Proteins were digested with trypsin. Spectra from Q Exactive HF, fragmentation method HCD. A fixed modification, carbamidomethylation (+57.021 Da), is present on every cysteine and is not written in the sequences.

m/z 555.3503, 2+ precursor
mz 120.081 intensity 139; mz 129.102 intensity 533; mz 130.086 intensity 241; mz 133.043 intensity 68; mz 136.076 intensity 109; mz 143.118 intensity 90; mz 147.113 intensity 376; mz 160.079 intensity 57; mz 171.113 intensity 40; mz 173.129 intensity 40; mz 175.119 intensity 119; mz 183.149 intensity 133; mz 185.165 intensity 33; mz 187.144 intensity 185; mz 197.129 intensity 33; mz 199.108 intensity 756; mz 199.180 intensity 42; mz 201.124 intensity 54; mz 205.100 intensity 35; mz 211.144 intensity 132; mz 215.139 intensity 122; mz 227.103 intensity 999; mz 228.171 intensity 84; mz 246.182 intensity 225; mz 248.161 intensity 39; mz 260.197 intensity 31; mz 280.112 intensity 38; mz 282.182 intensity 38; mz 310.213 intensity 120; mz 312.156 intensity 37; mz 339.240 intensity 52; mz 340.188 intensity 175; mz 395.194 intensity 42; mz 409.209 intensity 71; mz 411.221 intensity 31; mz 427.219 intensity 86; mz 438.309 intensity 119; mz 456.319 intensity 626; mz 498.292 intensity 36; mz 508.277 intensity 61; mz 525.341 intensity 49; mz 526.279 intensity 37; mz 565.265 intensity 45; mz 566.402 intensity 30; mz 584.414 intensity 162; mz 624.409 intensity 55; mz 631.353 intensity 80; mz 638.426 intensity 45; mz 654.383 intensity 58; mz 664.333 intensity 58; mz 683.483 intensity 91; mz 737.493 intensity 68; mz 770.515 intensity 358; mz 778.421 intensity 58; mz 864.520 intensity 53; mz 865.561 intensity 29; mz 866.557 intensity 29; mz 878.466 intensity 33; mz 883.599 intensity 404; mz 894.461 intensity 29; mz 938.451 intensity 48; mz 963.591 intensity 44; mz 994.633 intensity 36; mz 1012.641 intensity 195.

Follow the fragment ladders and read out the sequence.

The 2+ precursor at m/z 555.3503 corresponds to a neutral mass of 1108.686 Da.

Start at 19.018 (water plus a proton) and follow the y series from the C-terminus:
y1 147.113: +128.095 = K
y2 246.182: +99.069 = V
y4 456.319: +210.137 = a gap that could be L/I + P
y5 584.414: +128.095 = K
y6 683.483: +99.069 = V
y7 770.515: +87.032 = S
y8 883.599: +113.084 = L/I
y9 1012.641: +129.042 = E
Delta mass, final y ion to intact peptide (MH+): 97.05 = P

b ions in order from the N-terminus, measured from a proton (1.007):
b2 227.103: +226.096 = a gap that could be E + P
b3 340.188: +113.085 = L/I
b4 427.219: +87.031 = S
b6 654.383: +227.164 = a gap that could be K + V
b8 864.520: +210.137 = a gap that could be L/I + P
b9 963.591: +99.071 = V
From the final b ion to the full peptide (MH+, water subtracted): 128.09 = K

So far the sequence reads PELSVK{210.137}VK, with masses in place of the unread parts. I and L are not distinguished.

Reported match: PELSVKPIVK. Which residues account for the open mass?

The gap of 210.137 is PI, calculated 210.137.
The whole peptide comes to 1108.686 Da, against 1108.686 measured.

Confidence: 0.99
Peak annotations: {"y1-H2O": 129.102, "y1-NH3": 130.086, "y1": 147.113, "int. LS-CO": 173.129, "int. PI-CO": 183.149, "a2": 199.108, "int. LS": 201.124, "int. PI": 211.144, "b2": 227.103, "y2-H2O": 228.171, "y2": 246.182, "int. PIV": 310.213, "int. KPI": 339.240, "b3": 340.188, "b4-H2O": 409.209, "b4": 427.219, "y4-H2O": 438.309, "y4": 456.319, "b5-H2O": 508.277, "y5": 584.414, "b6": 654.383, "y6": 683.483, "y7": 770.515, "b8": 864.520, "y8": 883.599, "b9": 963.591, "y9-H2O": 994.633, "y9": 1012.641}